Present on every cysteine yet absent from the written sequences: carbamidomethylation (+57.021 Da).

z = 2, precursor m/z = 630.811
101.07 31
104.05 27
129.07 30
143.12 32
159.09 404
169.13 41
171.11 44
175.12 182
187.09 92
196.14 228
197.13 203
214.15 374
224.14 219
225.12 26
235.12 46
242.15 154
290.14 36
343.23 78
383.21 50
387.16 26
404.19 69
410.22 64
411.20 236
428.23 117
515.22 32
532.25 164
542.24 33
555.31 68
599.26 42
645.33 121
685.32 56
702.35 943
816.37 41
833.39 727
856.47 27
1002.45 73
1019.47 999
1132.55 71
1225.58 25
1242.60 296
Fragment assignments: 175.12 y1 | 404.19 y3 | 532.25 y4 | 645.33 y5 | 702.35 y6 | 833.39 y7 | 1019.47 y8 | 1132.55 y9 | 242.15 b2 | 428.23 b3 | 387.16 y3-NH3 | 515.22 y4-NH3 | 685.32 y6-NH3 | 816.37 y7-NH3 | 1002.45 y8-NH3 | 224.14 b2-H2O | 225.12 b2-NH3 | 410.22 b3-H2O | 411.20 b3-NH3 | 542.24 b4-NH3 | 599.26 b5-NH3 | 101.07 a1 | 214.15 a2 | 143.12 GL-CO internal | 171.11 GL internal | 104.05 imm M | 159.09 imm W
Candidate: QLWMGLQNDR, very strong
PTMs: none | Elemental formula: C54H85N17O16S | Monoisotopic mass: 1259.6081 Da | Order not fixed by the main ion series: N8-D9

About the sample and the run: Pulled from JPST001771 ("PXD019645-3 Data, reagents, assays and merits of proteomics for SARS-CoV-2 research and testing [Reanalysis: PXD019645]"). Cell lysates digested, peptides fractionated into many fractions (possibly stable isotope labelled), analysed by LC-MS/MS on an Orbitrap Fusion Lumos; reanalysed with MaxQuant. Sample conditions: material: cells. Protease: trypsin. Which instrument? Orbitrap Fusion Lumos.